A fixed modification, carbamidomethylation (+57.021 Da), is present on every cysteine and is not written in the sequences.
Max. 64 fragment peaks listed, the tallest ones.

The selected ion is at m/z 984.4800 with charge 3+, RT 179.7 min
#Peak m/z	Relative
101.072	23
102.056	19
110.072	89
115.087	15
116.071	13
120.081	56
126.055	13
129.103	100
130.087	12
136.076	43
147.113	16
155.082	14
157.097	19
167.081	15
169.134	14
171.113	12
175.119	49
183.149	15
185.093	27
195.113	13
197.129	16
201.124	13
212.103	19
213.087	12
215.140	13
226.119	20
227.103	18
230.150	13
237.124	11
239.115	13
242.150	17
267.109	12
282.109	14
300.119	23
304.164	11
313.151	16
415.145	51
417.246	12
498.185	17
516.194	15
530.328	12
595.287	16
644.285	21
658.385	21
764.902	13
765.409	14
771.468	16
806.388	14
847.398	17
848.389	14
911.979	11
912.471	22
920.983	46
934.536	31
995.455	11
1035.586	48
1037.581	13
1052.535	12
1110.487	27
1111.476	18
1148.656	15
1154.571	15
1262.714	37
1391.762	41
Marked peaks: 175.119 -> y1 +R; 304.164 -> y2 +E; 417.246 -> y3 +L; 530.328 -> y4 +L; 658.385 -> y5 +Q; 771.468 -> y6 +L; 934.536 -> y7 +Y; 1035.586 -> y8 +T; 1148.656 -> y9 +L; 1262.714 -> y10 +N; 1391.762 -> y11 +E; 764.902 -> y12++ +H; 920.983 -> y15++ +PNT; 185.093 -> b2 +PS; 300.119 -> b3 +D; 415.145 -> b4 +D; 516.194 -> b5 +T; 644.285 -> b6 +K; 848.389 -> b8 +GF; 995.455 -> b9 +F; 1110.487 -> b10 +D; 911.979 -> y15-H2O++; 912.471 -> y15-NH3++; 167.081 -> b2-H2O; 282.109 -> b3-H2O; 498.185 -> b5-H2O; 157.097 -> a2; 197.129 -> internal-LT-H2O; 212.103 -> internal-PN; 213.087 -> internal-DP; 215.140 -> internal-LT; 230.150 -> internal-TK; 239.115 -> internal-TH; 242.150 -> internal-LQ; 267.109 -> internal-HE; 313.151 -> internal-PNT; 101.072 -> Imm-Q; 102.056 -> Imm-E; 110.072 -> Imm-H; 120.081 -> Imm-F; 136.076 -> Imm-Y; 765.409 -> y12++ 13C
Interpretation: PSDDTKGFFDPNTHENLTYLQLLER as its M+1 isotope
ID confidence: 90%
Not ruled out: n/a
PTMs: none
Molecular formula: C131H196N34O44
Monoisotopic mass: 2949.4145 Da
Explained intensity: 72%
Bonds covered: 20 of 24
Measured neutral mass: 2950.418 Da (M+1 peak)
Stretches of unproven order: P1-S2, G7-F8, P11-T13

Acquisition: The sample is from Homo sapiens. Sample details: material: peripheral blood mononuclear cells; treatment: inflammatory stimulation plus dexamethasone; extract: nuclear proteins; method: Q Exactive LC-MS/MS. Acquired with HCD fragmentation.